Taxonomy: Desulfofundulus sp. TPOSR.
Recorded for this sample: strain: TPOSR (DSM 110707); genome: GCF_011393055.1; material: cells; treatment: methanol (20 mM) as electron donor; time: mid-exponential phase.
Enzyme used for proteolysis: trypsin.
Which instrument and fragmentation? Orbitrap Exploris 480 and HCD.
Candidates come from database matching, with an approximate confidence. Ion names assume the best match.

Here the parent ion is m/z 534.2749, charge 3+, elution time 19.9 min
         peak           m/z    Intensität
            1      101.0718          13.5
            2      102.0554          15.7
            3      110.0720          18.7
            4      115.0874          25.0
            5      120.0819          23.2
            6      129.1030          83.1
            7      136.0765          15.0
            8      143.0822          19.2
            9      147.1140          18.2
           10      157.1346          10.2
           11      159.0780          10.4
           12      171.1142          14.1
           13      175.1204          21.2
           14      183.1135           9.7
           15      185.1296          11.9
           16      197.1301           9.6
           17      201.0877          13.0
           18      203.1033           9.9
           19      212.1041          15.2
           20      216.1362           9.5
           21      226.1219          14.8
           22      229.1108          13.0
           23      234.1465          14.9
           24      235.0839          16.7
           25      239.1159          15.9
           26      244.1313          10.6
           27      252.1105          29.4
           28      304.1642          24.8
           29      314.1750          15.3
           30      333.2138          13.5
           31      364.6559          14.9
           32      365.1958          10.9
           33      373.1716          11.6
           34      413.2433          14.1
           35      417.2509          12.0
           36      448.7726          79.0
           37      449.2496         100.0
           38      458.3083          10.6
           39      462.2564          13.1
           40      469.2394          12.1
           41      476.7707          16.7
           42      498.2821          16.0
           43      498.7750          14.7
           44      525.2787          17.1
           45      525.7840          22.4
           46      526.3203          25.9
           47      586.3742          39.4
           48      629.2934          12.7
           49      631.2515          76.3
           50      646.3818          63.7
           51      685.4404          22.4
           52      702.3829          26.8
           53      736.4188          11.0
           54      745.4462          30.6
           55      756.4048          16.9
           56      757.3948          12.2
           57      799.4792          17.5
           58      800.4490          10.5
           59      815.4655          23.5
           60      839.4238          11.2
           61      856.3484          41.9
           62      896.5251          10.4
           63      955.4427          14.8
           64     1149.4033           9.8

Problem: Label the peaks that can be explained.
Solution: [(147.11, "y1 +K"), (234.15, "y2 +S"), (333.21, "y3 +V"), (462.26, "y4 +E"), (646.38, "y6 +LA"), (745.45, "y7 +V"), (239.12, "b2 +TH"), (631.25, "b5 +YND"), (364.66, "b6 2+ +P"), (955.44, "b8 +QV"), (129.10, "y1-H2O"), (216.14, "y2-H2O"), (314.18, "int LAE"), (413.24, "int VLAE"), (101.07, "Imm-Q"), (102.06, "Imm-E"), (110.07, "Imm-H"), (136.08, "Imm-Y")]

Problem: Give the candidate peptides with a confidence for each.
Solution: THYNDPQVLAEVSK (99%)

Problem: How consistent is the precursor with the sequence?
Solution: The mass error is +8.5 ppm, as the calculated m/z is 534.2704.

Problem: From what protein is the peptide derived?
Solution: Pyridoxal 5'-phosphate synthase subunit PdxS (pdxS, A0A1M6LG50, Desulfofundulus thermosubterraneus), residues 256 to 269.

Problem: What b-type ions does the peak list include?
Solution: b2, b5, b6 and b8.